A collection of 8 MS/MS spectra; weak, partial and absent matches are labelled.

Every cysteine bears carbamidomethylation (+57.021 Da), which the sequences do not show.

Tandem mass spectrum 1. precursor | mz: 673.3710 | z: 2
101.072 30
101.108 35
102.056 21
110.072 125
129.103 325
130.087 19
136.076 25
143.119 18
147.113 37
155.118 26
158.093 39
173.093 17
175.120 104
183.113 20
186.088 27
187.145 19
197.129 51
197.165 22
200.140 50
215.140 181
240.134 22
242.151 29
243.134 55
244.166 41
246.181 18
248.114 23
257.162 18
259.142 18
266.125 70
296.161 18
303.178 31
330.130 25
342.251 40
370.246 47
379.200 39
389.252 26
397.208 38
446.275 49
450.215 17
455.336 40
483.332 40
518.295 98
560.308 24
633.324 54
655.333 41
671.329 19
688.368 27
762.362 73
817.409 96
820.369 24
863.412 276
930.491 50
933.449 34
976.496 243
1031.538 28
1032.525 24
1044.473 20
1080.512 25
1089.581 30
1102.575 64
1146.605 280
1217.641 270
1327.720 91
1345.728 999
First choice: KAGLLTEDELTR
Estimated confidence: 0.99
Not ruled out: -
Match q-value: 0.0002
Organism: Streptomyces rimosus
Identified fragments:
101.108,a1
102.056,imm. E
158.093,y1-NH3
175.120,y1
183.113,b2-NH3
200.140,b2
240.134,b3-NH3
242.151,internal AGL
257.162,b3
259.142,y2-NH3
342.251,a4
370.246,b4
389.252,y3
455.336,a5
483.332,b5
518.295,y4
633.324,y5
762.362,y6
863.412,y7
976.496,y8
1089.581,y9
1146.605,y10
1217.641,y11

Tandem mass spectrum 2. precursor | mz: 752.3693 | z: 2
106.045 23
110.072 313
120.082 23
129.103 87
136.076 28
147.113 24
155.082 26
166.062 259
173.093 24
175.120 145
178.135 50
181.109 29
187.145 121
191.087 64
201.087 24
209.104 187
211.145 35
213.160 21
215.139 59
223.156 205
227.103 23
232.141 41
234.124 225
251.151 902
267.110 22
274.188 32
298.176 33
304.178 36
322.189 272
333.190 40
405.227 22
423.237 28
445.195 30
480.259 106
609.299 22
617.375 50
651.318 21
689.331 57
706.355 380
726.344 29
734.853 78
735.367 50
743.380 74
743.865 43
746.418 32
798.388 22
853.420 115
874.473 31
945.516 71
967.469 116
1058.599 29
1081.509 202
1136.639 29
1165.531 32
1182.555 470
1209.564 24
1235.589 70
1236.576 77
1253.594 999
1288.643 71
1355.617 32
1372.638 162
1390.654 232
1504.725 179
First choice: LHATNNFPEFTGR
Estimated confidence: 0.99
Not ruled out: -
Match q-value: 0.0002
Organism: Streptomyces rimosus
Identified fragments:
110.072,imm. H
120.082,imm. F
155.082,internal AT-H2O
173.093,internal AT
175.120,y1
181.109,internal HA-CO
209.104,internal HA
223.156,a2
227.103,internal PE
232.141,y2
251.151,b2
304.178,b3-H2O
322.189,b3
333.190,y3
405.227,b4-H2O
423.237,b4
480.259,y4
609.299,y5
651.318,b6
689.331,y6-NH3
706.355,y6
743.865,p-NH3++
798.388,b7
853.420,y7
967.469,y8
1081.509,y9
1165.531,y10-NH3
1182.555,y10
1235.589,y11-H2O
1236.576,y11-NH3
1253.594,y11
1372.638,y12-H2O
1390.654,y12

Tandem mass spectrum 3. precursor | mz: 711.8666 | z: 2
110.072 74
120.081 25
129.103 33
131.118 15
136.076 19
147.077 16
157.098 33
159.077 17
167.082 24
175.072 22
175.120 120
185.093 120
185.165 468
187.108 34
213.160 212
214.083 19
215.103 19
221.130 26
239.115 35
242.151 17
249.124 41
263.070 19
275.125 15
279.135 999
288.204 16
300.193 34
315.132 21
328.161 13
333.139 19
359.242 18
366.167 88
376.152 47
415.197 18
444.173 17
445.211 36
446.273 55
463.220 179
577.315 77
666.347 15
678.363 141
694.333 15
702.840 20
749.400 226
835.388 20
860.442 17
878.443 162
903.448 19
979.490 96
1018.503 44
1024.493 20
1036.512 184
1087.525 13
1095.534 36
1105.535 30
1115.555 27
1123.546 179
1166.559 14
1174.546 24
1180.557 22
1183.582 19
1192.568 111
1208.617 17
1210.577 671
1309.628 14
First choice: LVSSGTEATMSAIR
Estimated confidence: 0.99
Not ruled out: -
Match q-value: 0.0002
Organism: Streptomyces rimosus
Identified fragments:
147.077,internal SS-CO
159.077,internal GT
175.072,internal SS
175.120,y1
185.165,a2
187.108,internal VS
213.160,b2
288.204,y2
300.193,b3
333.139,internal SSGT
359.242,y3
446.273,y4
577.315,y5
678.363,y6
749.400,y7
878.443,y8
979.490,y9
1018.503,y10-H2O
1036.512,y10
1105.535,y11-H2O
1123.546,y11
1192.568,y12-H2O
1210.577,y12

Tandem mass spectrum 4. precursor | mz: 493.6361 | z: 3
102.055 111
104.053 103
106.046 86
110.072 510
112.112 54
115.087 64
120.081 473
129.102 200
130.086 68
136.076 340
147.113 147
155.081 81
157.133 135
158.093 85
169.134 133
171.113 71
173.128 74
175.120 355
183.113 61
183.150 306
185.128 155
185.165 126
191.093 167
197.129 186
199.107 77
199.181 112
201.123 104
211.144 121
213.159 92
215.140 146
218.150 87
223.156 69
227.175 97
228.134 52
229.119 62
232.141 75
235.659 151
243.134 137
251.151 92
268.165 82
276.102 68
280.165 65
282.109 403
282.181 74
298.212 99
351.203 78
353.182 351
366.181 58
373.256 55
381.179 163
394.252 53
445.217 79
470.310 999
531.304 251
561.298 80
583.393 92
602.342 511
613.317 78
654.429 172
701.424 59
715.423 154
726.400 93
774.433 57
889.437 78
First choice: IALLEADVALPVVR
Estimated confidence: 0.99
Not ruled out: -
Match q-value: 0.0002
Organism: Streptomyces rimosus
Identified fragments:
102.055,imm. E
157.133,a2
158.093,y1-NH3
175.120,y1
185.128,b2
235.659,y4++
282.181,internal ALP
298.212,b3
373.256,y3
470.310,y4
583.393,y5
654.429,y6
726.400,b7

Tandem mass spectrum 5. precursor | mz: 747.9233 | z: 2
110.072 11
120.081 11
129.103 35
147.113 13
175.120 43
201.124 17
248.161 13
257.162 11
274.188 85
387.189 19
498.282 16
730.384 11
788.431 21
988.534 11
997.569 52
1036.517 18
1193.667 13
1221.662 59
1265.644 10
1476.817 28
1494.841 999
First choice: AGVNRPAELIAEVR
Estimated confidence: 0.60
Not ruled out: none of these (0.40)
Identified fragments:
175.120,y1
257.162,y2-NH3
274.188,y2
498.282,b5
997.569,y9
1193.667,a12
1221.662,b12
1494.841,p

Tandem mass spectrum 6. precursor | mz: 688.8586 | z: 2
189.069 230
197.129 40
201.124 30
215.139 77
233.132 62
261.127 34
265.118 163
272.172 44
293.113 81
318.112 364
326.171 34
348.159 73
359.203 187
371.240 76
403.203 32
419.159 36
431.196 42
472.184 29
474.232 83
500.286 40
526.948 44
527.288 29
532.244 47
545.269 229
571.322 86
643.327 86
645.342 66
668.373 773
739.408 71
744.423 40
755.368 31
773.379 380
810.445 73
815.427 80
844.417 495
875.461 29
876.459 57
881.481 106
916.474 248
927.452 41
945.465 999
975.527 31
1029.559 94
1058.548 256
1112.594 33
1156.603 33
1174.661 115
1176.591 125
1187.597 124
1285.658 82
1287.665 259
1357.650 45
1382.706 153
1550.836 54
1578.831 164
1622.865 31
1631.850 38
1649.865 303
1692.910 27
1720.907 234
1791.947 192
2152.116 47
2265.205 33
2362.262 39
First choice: TVM[Oxidation]ITGDNPLTAK
Estimated confidence: 0.90
Not ruled out: -
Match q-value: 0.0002
Organism: Streptomyces rimosus
Identified fragments:
201.124,b2
348.159,b3
815.427,y8
916.474,y9
1029.559,y10
1112.594,y11-CH4SO
1176.591,y11

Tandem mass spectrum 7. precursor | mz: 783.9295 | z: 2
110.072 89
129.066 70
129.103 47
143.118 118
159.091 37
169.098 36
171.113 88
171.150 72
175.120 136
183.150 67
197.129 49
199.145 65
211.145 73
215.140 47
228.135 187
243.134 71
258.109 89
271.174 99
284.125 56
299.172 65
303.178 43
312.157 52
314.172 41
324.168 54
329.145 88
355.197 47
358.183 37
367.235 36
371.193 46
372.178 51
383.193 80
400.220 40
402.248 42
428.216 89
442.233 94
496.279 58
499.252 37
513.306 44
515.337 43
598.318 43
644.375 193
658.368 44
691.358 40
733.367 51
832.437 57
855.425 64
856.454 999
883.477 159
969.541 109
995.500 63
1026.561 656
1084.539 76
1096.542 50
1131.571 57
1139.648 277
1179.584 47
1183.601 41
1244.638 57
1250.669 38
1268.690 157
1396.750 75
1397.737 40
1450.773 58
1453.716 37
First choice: AVGAELGLPDEIVQR
Estimated confidence: 0.99
Not ruled out: -
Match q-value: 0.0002
Organism: Streptomyces rimosus
Identified fragments:
129.066,internal GA
143.118,a2
171.113,b2
175.120,y1
183.150,internal LP-CO
211.145,internal LP
215.140,internal EL-CO
228.135,b3
243.134,internal EL
258.109,internal GAE
299.172,b4
303.178,y2
314.172,internal AEL
371.193,internal GAEL
383.193,internal GLPD
400.220,a5
402.248,y3
428.216,b5
515.337,y4
598.318,b7
644.375,y5
856.454,y7
969.541,y8
1026.561,y9
1139.648,y10
1250.669,y11-H2O
1268.690,y11
1396.750,y13

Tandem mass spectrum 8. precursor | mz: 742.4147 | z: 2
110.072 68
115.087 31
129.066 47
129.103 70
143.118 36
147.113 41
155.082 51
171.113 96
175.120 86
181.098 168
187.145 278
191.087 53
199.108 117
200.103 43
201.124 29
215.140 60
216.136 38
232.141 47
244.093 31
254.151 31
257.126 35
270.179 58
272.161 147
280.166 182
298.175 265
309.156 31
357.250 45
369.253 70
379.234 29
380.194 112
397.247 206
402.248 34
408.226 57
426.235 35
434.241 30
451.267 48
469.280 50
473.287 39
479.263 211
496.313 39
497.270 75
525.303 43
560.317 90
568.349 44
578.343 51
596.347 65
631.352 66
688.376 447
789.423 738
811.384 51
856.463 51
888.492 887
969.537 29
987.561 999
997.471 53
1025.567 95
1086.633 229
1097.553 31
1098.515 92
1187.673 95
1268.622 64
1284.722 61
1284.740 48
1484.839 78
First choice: AGAPTVVVTGASAGIGR
Estimated confidence: 0.99
Not ruled out: -
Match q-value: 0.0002
Organism: Streptomyces rimosus
Identified fragments:
129.066,b2
143.118,internal GI-CO
171.113,internal GI
175.120,y1
181.098,internal PT-H2O
199.108,internal PT
200.103,b3
201.124,internal TV
232.141,y2
280.166,internal PTV-H2O
298.175,internal PTV
380.194,b5-H2O
397.247,internal PTVV
402.248,y4
469.280,a6
473.287,y5
479.263,b6-H2O
496.313,internal PTVVV
497.270,b6
560.317,y6
568.349,a7
596.347,b7
631.352,y7
688.376,y8
789.423,y9
888.492,y10
969.537,y11-H2O
987.561,y11
1086.633,y12
1187.673,y13
1284.722,y14

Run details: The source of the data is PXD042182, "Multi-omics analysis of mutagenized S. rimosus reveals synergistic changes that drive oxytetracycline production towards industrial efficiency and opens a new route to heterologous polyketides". Sample origin: Streptomyces rimosus subsp. rimosus. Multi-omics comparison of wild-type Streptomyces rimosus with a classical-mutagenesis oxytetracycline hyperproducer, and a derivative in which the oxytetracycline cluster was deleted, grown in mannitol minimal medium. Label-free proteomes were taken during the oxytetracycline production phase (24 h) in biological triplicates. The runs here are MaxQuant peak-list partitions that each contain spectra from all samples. Peptides were produced with trypsin as the protease. Acquisition was done on Q Exactive HF. Fragment m/z values are singly charged equivalents where a charge could be assigned, and as recorded otherwise.